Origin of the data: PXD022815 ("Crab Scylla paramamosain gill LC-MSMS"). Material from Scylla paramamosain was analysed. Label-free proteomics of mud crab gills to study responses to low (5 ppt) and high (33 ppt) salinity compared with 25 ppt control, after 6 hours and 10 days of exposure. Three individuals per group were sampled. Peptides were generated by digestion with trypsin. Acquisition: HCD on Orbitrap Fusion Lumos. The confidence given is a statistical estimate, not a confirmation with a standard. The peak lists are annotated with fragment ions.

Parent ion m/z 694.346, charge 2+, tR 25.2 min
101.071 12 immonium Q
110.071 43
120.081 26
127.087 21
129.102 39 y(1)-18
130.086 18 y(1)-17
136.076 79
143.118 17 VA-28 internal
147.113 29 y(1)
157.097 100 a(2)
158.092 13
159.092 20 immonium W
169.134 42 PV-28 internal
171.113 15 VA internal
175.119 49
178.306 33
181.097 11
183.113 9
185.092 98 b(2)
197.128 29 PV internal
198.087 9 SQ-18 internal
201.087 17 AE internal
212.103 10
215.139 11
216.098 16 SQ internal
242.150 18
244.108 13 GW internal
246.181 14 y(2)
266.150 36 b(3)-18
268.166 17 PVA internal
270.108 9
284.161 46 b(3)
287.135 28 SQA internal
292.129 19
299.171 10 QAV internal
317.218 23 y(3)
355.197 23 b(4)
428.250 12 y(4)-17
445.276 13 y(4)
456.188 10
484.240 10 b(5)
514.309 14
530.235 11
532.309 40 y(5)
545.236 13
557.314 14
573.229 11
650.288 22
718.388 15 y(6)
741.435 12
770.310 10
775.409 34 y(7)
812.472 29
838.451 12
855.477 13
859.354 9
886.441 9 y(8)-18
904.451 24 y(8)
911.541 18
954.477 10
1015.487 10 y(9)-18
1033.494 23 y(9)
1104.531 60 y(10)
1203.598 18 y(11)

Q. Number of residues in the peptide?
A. It has 13 residues.

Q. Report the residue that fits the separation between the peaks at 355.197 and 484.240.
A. Gap: 129.043 | Match: glutamate (E) | Residue mass: 129.043

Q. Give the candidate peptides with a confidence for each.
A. SPVAEEGWSQAVK [confident]

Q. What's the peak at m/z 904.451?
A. Peak m/z 904.451 -> y(8): the last 8 residues (EGWSQAVK), charge 1+.

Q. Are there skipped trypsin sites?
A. The peptide contains none.

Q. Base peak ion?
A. m/z 157.097 is labelled a(2), which refers to the first 2 residues (SP), charge 1+, minus CO.

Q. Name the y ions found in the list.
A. y1, y2, y3, y4, y5, y6, y7, y8, y9, y10 and y11.